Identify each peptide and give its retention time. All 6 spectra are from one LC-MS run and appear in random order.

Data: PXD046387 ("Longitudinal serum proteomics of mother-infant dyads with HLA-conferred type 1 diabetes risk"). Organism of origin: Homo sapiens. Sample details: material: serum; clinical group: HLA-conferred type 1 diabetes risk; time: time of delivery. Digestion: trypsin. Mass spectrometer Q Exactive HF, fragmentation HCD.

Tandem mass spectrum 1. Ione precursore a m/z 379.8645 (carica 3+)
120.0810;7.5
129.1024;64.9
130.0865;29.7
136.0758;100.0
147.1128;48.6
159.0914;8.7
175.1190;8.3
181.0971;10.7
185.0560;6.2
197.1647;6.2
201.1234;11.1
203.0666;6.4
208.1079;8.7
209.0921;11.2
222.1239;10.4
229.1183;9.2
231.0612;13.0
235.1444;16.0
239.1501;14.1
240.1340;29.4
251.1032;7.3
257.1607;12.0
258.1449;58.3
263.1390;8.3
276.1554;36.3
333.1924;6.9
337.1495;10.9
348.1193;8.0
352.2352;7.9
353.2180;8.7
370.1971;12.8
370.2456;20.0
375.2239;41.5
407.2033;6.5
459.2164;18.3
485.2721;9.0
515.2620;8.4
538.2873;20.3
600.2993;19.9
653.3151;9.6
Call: KQIN(deam)DYVEK
Match confidence: 0.99
Fragment ions:
120.0810 → b2-H2O 2+
129.1024 → y1-H2O
130.0865 → y1-NH3
136.0758 → Y immonium
147.1128 → y1
201.1234 → internal IN(deam)-CO
203.0666 → internal N(deam)D-CO
229.1183 → internal IN(deam)
231.0612 → internal N(deam)D
235.1444 → internal YV-CO
239.1501 → b2-H2O
240.1340 → b2-NH3
257.1607 → b2
258.1449 → y2-H2O
263.1390 → internal YV
276.1554 → y2
352.2352 → b3-H2O
353.2180 → b3-NH3
370.2456 → b3
375.2239 → y3
485.2721 → b4
538.2873 → y4
600.2993 → b5
653.3151 → y5
Recorded at 9.7 min

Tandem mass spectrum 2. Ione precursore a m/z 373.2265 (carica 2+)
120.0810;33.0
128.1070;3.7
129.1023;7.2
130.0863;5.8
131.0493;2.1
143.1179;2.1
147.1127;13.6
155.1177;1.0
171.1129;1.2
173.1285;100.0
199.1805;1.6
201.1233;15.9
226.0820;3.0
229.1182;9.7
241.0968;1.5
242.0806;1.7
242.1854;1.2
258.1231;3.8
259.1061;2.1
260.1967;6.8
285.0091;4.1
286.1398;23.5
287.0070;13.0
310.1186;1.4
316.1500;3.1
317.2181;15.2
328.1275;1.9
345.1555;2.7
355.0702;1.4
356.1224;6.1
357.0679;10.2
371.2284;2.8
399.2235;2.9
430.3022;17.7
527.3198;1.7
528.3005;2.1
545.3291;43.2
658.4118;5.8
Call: SLDLGLK
Match confidence: 0.99
Fragment ions:
129.1023 → y1-H2O
130.0863 → y1-NH3
143.1179 → internal LG-CO
147.1127 → y1
171.1129 → internal LG
173.1285 → a2
201.1233 → b2
229.1182 → internal LD
242.1854 → y2-H2O
260.1967 → y2
286.1398 → internal DLG
316.1500 → b3
317.2181 → y3
399.2235 → internal LDLG
430.3022 → y4
527.3198 → y5-H2O
528.3005 → y5-NH3
545.3291 → y5
658.4118 → y6
Recorded at 25.8 min

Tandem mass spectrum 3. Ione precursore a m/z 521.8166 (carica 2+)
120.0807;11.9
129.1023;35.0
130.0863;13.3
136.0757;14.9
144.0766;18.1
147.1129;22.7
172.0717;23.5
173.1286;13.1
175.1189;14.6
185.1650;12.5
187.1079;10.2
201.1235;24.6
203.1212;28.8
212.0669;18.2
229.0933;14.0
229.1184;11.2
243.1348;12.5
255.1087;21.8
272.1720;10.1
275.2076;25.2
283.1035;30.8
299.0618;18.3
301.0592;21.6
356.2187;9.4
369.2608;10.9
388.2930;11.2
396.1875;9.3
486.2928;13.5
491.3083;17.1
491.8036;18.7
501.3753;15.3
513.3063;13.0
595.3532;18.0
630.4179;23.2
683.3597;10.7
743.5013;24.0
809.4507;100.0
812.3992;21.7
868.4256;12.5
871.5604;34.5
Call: (carb)-QGALELIKK
Match confidence: 0.85
Lower-ranked matches: other, probability 0.15
Fragment ions:
129.1023 → y1-H2O
130.0863 → y1-NH3
144.0766 → a1
147.1129 → y1
172.0717 → b1
212.0669 → b2-NH3
229.0933 → b2
275.2076 → y2
283.1035 → b3-NH3
356.2187 → internal LEL
388.2930 → y3
396.1875 → b4-NH3
501.3753 → y4
513.3063 → p-NH3 2+
630.4179 → y5
743.5013 → y6
871.5604 → y8
Recorded at 27.4 min

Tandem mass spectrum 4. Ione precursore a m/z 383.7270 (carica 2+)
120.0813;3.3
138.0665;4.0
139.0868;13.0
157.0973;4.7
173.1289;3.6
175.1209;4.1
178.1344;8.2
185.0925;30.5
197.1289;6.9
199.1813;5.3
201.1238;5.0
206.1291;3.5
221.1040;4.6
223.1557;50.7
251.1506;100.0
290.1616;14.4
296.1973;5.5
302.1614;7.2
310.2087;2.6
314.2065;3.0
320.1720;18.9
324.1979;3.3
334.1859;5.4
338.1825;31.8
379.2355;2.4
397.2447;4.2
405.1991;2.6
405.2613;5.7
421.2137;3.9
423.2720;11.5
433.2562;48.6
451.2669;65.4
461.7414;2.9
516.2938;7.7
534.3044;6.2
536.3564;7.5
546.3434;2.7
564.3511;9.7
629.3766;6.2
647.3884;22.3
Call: HLIVTPS
Match confidence: 0.90
Fragment ions:
185.0925 → y2-H2O
223.1557 → a2
251.1506 → b2
296.1973 → internal IVT-H2O
314.2065 → internal IVT
516.2938 → y5
536.3564 → a5
546.3434 → b5-H2O
564.3511 → b5
629.3766 → y6
Recorded at 27.7 min

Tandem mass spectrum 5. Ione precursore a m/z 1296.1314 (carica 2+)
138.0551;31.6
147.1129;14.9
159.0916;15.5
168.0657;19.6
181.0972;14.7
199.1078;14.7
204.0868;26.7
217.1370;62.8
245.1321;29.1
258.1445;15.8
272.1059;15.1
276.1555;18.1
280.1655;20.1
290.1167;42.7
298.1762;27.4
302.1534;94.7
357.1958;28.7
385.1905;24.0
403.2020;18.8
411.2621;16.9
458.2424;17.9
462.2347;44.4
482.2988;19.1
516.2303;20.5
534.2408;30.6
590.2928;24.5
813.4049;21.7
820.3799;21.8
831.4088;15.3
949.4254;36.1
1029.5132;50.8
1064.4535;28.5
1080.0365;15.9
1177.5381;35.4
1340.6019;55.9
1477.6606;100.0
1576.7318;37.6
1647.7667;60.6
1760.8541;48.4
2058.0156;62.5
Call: MIGMTPTVIAVHYLDETEQWEK
Match confidence: 0.99
Fragment ions:
147.1129 → y1
159.0916 → W immonium
181.0972 → internal TP-H2O
199.1078 → internal TP
217.1370 → a2
245.1321 → b2
258.1445 → y2-H2O
272.1059 → internal GMT-H2O
276.1555 → y2
280.1655 → internal PTV-H2O
290.1167 → internal GMT
298.1762 → internal PTV
302.1534 → b3
403.2020 → internal IGMT
411.2621 → internal PTVI
462.2347 → y3
482.2988 → internal PTVIA
516.2303 → b5-H2O
534.2408 → b5
590.2928 → y4
813.4049 → b8-H2O
820.3799 → y6
831.4088 → b8
949.4254 → y7
1029.5132 → y17 2+
1064.4535 → y8
1080.0365 → y18 2+
1177.5381 → y9
1340.6019 → y10
1477.6606 → y11
1576.7318 → y12
1647.7667 → y13
1760.8541 → y14
2058.0156 → y17
Recorded at 37.5 min

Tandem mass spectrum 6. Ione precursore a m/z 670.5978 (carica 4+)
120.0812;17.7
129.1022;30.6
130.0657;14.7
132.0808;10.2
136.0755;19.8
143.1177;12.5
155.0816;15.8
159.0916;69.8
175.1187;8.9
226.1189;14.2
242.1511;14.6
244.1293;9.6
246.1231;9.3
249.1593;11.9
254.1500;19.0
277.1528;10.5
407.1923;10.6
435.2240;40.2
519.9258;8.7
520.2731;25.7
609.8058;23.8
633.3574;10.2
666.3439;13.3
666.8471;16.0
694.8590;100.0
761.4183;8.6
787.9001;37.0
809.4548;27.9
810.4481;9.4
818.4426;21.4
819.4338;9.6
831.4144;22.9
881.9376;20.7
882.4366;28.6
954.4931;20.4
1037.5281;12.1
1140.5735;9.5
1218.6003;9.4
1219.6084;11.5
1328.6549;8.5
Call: DKYILQGVTSWGLGC(cam)ARPNKPGVY
Match confidence: 0.99
Fragment ions:
136.0755 → Y immonium
155.0816 → internal PG
159.0916 → W immonium
226.1189 → b2-H2O
242.1511 → internal LQ
244.1293 → b2
249.1593 → internal YI-CO
254.1500 → internal PGV
277.1528 → internal YI
407.1923 → b3
435.2240 → y4
520.2731 → b4
609.8058 → y11 2+
633.3574 → b5
666.3439 → y12 2+
666.8471 → y12 2+ iso1
694.8590 → y13 2+
761.4183 → b6
787.9001 → y14 2+
818.4426 → b7
831.4144 → y15 2+
881.9376 → y16 2+
882.4366 → y16 2+ iso1
1218.6003 → y11
1219.6084 → y11 iso1
Recorded at 31.9 min